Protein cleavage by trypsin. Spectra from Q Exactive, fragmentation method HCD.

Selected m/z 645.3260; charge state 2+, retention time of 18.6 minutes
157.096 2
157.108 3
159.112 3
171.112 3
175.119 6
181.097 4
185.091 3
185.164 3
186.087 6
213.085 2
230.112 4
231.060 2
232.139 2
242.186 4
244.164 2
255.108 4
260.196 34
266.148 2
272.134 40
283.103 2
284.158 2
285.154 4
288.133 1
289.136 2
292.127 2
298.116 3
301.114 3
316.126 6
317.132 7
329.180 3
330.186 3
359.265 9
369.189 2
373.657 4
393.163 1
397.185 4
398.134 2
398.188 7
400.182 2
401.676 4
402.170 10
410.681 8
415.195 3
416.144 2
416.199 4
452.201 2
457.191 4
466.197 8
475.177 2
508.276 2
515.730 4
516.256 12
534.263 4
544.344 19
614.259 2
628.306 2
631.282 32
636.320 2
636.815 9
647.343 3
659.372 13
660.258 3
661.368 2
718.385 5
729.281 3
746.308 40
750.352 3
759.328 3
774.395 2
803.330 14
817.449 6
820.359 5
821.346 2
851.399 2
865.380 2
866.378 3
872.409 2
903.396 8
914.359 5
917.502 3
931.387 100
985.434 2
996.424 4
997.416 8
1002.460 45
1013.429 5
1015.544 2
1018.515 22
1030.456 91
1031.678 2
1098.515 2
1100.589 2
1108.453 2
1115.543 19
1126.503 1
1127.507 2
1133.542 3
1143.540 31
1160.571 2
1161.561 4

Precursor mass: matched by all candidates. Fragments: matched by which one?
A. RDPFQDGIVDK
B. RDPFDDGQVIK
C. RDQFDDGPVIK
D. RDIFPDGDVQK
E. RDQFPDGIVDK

Result: B, RDPFDDGQVIK. Totals of matched b and y ions: 8 for A, 21 for B, 10 for C, 4 for D and 5 for E.

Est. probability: 0.99
Assignments:
260.196	y2
359.265	y3
544.344	y5
659.372	y6
330.186	y6++
774.395	y7
1018.515	y9
1133.542	y10
272.134	b2
369.189	b3
516.256	b4
631.282	b5
746.308	b6
373.657	b6++
803.330	b7
402.170	b7++
931.387	b8
466.197	b8++
1030.456	b9
515.730	b9++
1143.540	b10
242.186	y2-H2O
1115.543	y10-H2O
255.108	b2-NH3
614.259	b5-NH3
729.281	b6-NH3
393.163	b7-H2O++
914.359	b8-NH3
457.191	b8-H2O++
1013.429	b9-NH3
1126.503	b10-NH3
903.396	a8
1002.460	a9
636.320	prec-H2O++
636.815	prec-NH3++
185.091	int. DP-CO
186.087	int. GQ
213.085	int. DP
231.060	int. DD
285.154	int. GQV
301.114	int. DGQ
400.182	int. DGQV
660.258	int. PFDDGQ
1127.507	b10-NH3 isotope